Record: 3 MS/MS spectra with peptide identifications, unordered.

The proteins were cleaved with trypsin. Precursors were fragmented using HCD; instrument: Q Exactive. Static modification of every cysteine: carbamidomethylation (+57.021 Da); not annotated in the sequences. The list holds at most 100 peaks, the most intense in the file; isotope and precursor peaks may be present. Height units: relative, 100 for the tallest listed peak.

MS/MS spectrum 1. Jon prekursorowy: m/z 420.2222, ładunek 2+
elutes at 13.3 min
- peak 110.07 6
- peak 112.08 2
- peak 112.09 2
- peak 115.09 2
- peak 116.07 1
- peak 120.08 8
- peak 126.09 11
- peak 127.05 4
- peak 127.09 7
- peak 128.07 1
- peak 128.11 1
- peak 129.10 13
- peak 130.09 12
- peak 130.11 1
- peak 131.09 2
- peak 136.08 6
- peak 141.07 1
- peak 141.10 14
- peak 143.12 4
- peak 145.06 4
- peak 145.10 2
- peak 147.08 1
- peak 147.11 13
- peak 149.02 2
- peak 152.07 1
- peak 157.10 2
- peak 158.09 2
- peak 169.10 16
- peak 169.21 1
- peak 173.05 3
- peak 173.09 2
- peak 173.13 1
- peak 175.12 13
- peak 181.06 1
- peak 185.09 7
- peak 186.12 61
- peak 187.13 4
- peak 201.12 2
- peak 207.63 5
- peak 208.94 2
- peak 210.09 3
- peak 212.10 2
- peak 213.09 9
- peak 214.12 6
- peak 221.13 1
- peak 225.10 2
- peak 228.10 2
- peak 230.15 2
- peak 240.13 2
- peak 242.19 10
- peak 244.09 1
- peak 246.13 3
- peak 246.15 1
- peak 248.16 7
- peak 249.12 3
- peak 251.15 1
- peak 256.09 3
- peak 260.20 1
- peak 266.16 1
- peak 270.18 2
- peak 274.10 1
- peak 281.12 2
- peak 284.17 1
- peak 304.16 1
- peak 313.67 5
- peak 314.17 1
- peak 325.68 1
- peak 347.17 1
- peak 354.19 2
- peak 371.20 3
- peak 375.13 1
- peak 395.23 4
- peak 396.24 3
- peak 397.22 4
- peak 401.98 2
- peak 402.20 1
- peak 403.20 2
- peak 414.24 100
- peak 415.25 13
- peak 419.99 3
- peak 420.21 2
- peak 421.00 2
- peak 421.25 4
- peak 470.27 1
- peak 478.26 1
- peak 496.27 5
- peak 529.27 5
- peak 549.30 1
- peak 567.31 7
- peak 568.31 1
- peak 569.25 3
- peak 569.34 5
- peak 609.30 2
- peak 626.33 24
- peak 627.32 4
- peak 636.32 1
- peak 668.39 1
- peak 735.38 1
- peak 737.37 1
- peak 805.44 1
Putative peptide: NVPDPAAR
Confidence: 99%
Matched intensity: 57% | Backbone bonds with an ion: 5 of 7
Peak annotations: 175.12 [y1], 246.15 [y2], 414.24 [y4], 207.63 [y4^2], 529.27 [y5], 626.33 [y6], 313.67 [y6^2], 214.12 [b2], 158.09 [y1-NH3], 396.24 [y4-H2O], 397.22 [y4-NH3], 609.30 [y6-NH3], 354.19 [y7-H2O^2], 186.12 [a2], 141.10 [int(PA-CO)], 169.10 [int(PA)], 185.09 [int(PD-CO)], 213.09 [int(PD)], 240.13 [int(PAA)], 112.09 [R-NH3 immonium], 187.13 [a2 isotope], 314.17 [y6^2 isotope], 415.25 [y4 isotope], 627.32 [y6 isotope]

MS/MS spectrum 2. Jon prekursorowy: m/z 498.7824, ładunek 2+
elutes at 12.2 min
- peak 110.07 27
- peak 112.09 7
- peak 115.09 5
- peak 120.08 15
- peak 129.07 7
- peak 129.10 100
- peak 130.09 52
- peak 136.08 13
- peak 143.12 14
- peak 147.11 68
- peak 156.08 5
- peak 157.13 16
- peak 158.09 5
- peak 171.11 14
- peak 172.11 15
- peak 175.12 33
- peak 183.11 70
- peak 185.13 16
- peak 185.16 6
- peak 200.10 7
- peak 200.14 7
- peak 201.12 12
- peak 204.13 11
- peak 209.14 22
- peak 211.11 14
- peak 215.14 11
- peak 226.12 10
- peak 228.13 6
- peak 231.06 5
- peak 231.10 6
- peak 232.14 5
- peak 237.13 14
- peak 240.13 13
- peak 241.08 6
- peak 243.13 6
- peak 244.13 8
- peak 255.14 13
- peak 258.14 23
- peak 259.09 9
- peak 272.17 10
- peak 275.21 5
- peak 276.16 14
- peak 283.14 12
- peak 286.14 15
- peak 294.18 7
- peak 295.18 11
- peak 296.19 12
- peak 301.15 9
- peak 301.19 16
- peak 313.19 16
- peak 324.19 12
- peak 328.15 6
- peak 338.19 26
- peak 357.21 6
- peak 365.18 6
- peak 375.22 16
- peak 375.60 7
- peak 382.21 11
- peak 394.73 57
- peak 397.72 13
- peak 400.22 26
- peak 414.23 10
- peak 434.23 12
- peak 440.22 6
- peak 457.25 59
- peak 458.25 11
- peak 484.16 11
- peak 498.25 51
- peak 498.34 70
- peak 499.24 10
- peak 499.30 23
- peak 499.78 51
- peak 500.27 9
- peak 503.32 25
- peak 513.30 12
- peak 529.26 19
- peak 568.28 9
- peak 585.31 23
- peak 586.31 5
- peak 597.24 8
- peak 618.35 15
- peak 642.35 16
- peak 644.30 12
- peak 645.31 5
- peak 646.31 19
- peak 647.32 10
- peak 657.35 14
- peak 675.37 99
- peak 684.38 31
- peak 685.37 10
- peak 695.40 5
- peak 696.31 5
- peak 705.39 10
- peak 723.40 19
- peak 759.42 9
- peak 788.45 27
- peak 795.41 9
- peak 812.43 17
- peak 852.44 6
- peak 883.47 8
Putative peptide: LAQVQPQGR
Confidence: 99%
Matched intensity: 16% | Backbone bonds with an ion: 7 of 8
Peak annotations: 175.12 [y1], 232.14 [y2], 457.25 [y4], 585.31 [y5], 684.38 [y6], 812.43 [y7], 883.47 [y8], 185.13 [b2], 313.19 [b3], 158.09 [y1-NH3], 440.22 [y4-NH3], 568.28 [y5-NH3], 795.41 [y7-NH3], 157.13 [a2], 112.09 [R-NH3 immonium], 458.25 [y4 isotope], 586.31 [y5 isotope]

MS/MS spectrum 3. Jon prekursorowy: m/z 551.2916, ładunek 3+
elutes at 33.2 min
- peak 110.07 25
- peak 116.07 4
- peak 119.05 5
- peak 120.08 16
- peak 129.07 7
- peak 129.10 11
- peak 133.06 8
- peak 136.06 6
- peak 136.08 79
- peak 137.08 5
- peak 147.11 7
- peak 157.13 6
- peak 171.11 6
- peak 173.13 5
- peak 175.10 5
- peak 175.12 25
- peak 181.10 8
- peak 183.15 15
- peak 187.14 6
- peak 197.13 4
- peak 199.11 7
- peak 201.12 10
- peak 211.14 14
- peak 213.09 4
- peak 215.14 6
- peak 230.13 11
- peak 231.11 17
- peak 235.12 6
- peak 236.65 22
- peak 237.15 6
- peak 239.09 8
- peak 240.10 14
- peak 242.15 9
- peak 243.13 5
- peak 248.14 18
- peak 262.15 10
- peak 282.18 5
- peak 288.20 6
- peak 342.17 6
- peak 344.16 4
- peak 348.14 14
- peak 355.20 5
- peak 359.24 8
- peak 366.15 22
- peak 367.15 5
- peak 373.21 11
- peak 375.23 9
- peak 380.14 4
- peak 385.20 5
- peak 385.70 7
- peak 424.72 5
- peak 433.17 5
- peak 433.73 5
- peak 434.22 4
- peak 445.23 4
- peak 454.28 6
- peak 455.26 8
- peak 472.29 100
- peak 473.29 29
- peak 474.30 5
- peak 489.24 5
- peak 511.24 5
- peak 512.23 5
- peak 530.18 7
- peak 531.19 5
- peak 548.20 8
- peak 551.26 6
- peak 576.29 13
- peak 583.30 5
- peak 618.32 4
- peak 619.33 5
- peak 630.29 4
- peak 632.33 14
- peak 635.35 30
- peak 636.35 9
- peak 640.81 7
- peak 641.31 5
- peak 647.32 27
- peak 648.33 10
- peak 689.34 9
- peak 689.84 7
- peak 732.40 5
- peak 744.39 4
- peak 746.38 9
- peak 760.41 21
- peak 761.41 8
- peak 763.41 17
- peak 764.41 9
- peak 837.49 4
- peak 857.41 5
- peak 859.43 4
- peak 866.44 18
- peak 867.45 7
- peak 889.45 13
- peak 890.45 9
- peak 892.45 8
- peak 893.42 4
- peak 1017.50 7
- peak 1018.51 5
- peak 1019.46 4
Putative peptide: NNHPLALEQYPLSR
Confidence: 99%
Matched intensity: 61% | Backbone bonds with an ion: 10 of 13
Peak annotations: 175.12 [y1], 262.15 [y2], 375.23 [y3], 472.29 [y4], 236.65 [y4^2], 635.35 [y5], 763.41 [y6], 892.45 [y7], 366.15 [b3], 576.29 [b5], 647.32 [b6], 760.41 [b7], 889.45 [b8], 445.23 [b8^2], 1017.50 [b9], 454.28 [y4-H2O], 455.26 [y4-NH3], 618.32 [y5-NH3], 746.38 [y6-NH3], 373.21 [y6-H2O^2], 348.14 [b3-H2O], 630.29 [b6-NH3], 619.33 [a6], 173.13 [int(LS-CO)], 183.15 [int(PL-CO)], 201.12 [int(LS)], 211.14 [int(PL)], 215.14 [int(LE-CO)], 235.12 [int(HP)], 243.13 [int(LE)], 282.18 [int(PLA)], 110.07 [H immonium], 136.08 [Y immonium], 137.08 [Y immonium isotope], 237.15 [y4^2 isotope], 367.15 [b3 isotope], 473.29 [y4 isotope], 474.30 [y4 2nd isotope], 636.35 [y5 isotope], 648.33 [b6 isotope], 761.41 [b7 isotope], 890.45 [b8 isotope], 1018.51 [b9 isotope]